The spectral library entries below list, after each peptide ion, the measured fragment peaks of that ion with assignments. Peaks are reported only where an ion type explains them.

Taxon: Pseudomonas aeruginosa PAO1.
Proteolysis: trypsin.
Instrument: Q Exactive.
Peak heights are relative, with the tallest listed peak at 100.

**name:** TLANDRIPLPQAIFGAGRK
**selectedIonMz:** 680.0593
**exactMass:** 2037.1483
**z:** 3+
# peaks
> (147.112,6) y1
> (183.149,10) IP-CO internal
> (187.144,74) a2
> (198.123,4) PQ-CO internal
> (211.144,8) IP internal
> (215.139,27) b2
> (226.118,34) PQ internal
> (297.155,25) PQA internal
> (313.185,4) QAI internal
> (318.184,9) y6^2
> (392.720,7) b7^2
> (410.238,8) LPQA internal
> (441.243,10) b8^2
> (488.292,44) y5
> (522.799,35) y10^2
> (610.342,7) b11^2
> (635.360,72) y6
> (645.858,15) b12^2
> (671.343,9) b6
> (748.447,30) y7
> (756.435,6) a7
> (762.459,4) y14^2
> (784.427,26) b7
> (819.481,50) y8
> (876.996,14) y16^2
> (904.001,7) y17-NH3^2
> (912.514,56) y17^2
> (947.544,16) y9
> (966.570,25) a9
> (977.539,7) b9-NH3
> (994.565,100) b9
> (1044.592,38) y10
> (1219.680,4) b11
> (1290.710,14) b12
$$$$
Reliability: firm, 99%

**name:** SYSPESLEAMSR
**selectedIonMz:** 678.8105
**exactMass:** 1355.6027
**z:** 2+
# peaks
> (136.075,54) Y immonium
> (157.097,7) SP-CO internal
> (175.119,28) y1
> (185.092,7) SP internal
> (199.108,11) PE-CO internal
> (223.107,100) a2
> (227.102,20) PE internal
> (251.103,59) b2
> (296.124,10) SPE-H2O internal
> (314.134,12) SPE internal
> (338.136,8) b3
> (464.228,32) y4
> (510.247,65) y9^2
> (553.757,8) y10^2
> (593.269,29) y5
> (706.353,11) y6
> (793.388,67) y7
> (922.429,31) y8
> (1019.482,86) y9
> (1106.516,51) y10
$$$$
Reliability: firm, 99%

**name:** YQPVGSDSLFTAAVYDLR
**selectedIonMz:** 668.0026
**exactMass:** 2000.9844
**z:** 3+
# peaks
> (169.133,20) PV-CO internal
> (175.118,25) y1
> (197.128,10) PV internal
> (254.150,9) PVG internal
> (275.102,17) b2-NH3
> (288.202,100) y2
> (292.128,62) b2
> (341.182,9) PVGS internal
> (403.228,12) y3
> (456.207,24) PVGSD internal
> (566.292,47) y4
> (665.361,42) y5
> (736.396,71) y6
> (807.435,51) y7
> (816.347,8) b8-H2O
> (834.363,20) b8
> (846.935,11) y16-H2O^2
> (908.485,44) y8
> (947.450,15) b9
> (1037.537,9) y9-H2O
> (1055.547,32) y9
> (1514.747,11) y14
$$$$
Reliability: firm, 99%

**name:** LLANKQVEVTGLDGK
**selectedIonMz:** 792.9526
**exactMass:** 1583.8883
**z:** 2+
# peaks
> (129.103,100) y1-H2O
> (147.113,19) y1
> (199.180,94) a2
> (204.134,88) y2
> (227.176,28) b2
> (319.163,55) y3
> (432.245,21) y4
> (489.270,52) y5
> (590.318,75) y6
> (668.413,23) b6
> (679.868,77) y13^2
> (736.417,22) y14^2
> (767.480,19) b7
> (784.446,29) precursor-NH3^2
> (818.432,60) y8
> (917.497,99) y9
> (1028.536,57) y10-NH3
> (1045.555,83) y10
> (1358.720,26) y13
$$$$
Reliability: firm, 99%

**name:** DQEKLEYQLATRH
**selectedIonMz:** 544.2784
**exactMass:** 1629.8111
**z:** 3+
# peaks
> (136.076,70) Y immonium
> (156.077,18) y1
> (216.098,4) a2
> (226.082,8) b2-H2O
> (227.066,8) b2-NH3
> (242.113,5) b4-H2O^2
> (242.634,5) y4^2
> (244.092,22) b2
> (299.175,9) y5^2
> (329.191,9) ATR internal
> (354.201,9) y6-H2O^2
> (354.693,10) y6-NH3^2
> (373.134,11) b3
> (413.225,37) y3
> (442.277,4) LATR internal
> (453.713,5) b7^2
> (484.263,100) y4
> (500.272,4) EKLE internal
> (596.305,8) b5-H2O
> (597.346,80) y5
> (614.312,9) b5
> (685.366,9) y11-H2O^2
> (694.369,9) y11^2
> (708.379,19) y6-NH3
> (725.400,13) y6
> (743.356,42) b6
> (906.420,16) b7
> (1034.472,12) b8
$$$$
Reliability: firm, 99%